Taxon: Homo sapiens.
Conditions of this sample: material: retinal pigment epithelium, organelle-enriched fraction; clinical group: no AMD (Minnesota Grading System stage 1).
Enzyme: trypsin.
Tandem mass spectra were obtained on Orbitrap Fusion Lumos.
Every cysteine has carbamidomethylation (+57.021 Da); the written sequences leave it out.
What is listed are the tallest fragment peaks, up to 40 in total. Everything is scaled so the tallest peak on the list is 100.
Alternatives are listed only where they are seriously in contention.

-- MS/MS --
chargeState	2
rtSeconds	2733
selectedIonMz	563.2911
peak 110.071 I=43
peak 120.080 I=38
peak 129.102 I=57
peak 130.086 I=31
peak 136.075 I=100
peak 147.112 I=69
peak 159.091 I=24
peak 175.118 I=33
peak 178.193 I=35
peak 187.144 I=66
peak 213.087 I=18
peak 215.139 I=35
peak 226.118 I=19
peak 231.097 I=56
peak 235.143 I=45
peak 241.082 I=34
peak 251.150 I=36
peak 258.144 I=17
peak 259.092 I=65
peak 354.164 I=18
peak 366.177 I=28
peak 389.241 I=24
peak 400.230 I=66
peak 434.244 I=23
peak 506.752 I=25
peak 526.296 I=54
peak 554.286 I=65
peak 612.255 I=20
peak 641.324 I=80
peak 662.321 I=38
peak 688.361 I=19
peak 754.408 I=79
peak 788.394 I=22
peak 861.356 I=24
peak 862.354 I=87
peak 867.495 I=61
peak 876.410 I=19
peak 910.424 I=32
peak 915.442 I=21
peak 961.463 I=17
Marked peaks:
  110.071 Imm-H
  129.102 y1-H2O
  130.086 y1-NH3
  147.112 y1
  231.097 a2
  241.082 b2-H2O
  251.150 internal HL
  258.144 y2-H2O
  259.092 b2
  354.164 b3-H2O
  366.177 internal LDH
  389.241 y3
  434.244 y7++
  526.296 y4
  554.286 precursor-H2O++
  641.324 y5
  754.408 y6
  867.495 y7
  961.463 b8-H2O
Peptide: EELLDHLEK [confident]
Intensity explained: 52%; Bonds covered: 6 of 8; Measured neutral mass: 1124.568 Da; Residues whose order the peaks leave open: L7-E8